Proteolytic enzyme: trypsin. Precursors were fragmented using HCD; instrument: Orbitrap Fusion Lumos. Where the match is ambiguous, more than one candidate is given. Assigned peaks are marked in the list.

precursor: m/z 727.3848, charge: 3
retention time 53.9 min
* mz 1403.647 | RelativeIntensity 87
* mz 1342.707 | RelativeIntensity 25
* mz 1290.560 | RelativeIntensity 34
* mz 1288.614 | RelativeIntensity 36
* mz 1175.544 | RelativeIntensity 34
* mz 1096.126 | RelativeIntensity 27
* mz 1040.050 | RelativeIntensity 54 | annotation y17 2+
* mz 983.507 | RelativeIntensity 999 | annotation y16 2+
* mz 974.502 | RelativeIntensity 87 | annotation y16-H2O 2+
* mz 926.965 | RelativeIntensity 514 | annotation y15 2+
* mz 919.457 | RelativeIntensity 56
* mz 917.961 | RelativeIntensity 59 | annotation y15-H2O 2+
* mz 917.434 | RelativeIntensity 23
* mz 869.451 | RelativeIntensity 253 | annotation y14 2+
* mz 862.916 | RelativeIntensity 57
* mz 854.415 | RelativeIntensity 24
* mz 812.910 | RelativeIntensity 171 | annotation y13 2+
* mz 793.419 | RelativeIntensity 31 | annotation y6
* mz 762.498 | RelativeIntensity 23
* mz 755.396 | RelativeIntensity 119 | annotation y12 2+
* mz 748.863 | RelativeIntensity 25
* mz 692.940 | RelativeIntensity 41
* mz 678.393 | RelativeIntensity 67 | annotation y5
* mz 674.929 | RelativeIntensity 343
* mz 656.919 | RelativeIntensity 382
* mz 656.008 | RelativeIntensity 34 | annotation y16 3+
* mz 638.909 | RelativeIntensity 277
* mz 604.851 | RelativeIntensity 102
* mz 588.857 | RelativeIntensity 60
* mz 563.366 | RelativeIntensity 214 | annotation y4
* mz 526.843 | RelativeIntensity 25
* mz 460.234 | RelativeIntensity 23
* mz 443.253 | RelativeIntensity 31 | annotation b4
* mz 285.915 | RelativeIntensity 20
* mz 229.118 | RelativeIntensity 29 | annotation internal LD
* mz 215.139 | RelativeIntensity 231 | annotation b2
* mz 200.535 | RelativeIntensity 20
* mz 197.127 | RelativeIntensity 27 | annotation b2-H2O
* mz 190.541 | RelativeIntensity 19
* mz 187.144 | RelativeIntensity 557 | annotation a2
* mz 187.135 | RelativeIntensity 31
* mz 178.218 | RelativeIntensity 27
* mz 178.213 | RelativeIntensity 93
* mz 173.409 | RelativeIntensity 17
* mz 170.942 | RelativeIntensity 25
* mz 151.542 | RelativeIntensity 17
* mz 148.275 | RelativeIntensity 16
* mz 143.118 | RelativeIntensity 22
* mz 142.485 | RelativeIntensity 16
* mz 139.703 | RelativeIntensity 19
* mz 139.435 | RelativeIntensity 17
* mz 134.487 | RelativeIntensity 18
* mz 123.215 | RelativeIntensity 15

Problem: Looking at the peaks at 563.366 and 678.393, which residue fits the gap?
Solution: Here the gap is 115.027, a match for aspartate (D) with its residue mass of 115.027.

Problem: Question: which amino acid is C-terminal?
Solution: K (lysine).

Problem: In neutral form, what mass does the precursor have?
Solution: 2179.133 Da. Working: subtract the proton mass 1.00728 from the m/z, then multiply by 3.

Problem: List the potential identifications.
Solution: TLLDIDNTRMTLDDFRIK
P(correct): 99%
Alternative assignments: n/a